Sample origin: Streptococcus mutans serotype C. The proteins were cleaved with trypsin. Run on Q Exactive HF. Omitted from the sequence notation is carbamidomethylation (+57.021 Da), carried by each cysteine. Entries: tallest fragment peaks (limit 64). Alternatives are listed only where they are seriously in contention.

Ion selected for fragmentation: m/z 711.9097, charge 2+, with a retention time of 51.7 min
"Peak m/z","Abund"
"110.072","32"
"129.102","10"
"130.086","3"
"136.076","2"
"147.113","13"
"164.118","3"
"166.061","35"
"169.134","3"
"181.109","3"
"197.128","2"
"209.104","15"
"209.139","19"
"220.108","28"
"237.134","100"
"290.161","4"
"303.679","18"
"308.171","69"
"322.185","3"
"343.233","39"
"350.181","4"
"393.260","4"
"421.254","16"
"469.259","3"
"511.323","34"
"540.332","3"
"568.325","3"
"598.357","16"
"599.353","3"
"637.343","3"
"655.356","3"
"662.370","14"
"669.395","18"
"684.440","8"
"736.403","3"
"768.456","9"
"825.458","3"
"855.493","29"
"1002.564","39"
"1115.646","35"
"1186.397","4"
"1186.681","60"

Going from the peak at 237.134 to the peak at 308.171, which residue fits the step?
The peaks are 71.037 apart, matching alanine (A) with residue mass 71.037.

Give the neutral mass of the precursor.
Taking the proton mass 1.00728 off the m/z and then multiplying by 2 gives 1421.805 Da.

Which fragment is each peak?
ion	m/z
imm(H)	110.07
y1-H2O	129.10
y1-NH3	130.09
y1	147.11
int PV-CO	169.13
int HA-CO	181.11
int PV	197.13
int HA	209.10
a2	209.14
b2	237.13
b3-H2O	290.16
b3	308.17
int HAL	322.19
y3	343.23
a4	393.26
b4	421.25
int HALF	469.26
y5	511.32
a5	540.33
b5	568.33
y6	598.36
b6-H2O	637.34
b6	655.36
y13²⁺	662.37
y7	669.40
y8	768.46
b8	825.46
y9	855.49
y10	1002.56
y11	1115.65
y12	1186.68

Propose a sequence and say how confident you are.
1) VHALFSVASPAPVK (almost certain, 99%)

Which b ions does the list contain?
b2, b3, b4, b5, b6 and b8.

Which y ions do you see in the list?
y1, y3, y5, y6, y7, y8, y9, y10, y11, y12 and y13.

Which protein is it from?
4-hydroxy-tetrahydrodipicolinate synthase (dapA, Q8DUE5), residues 246 to 259.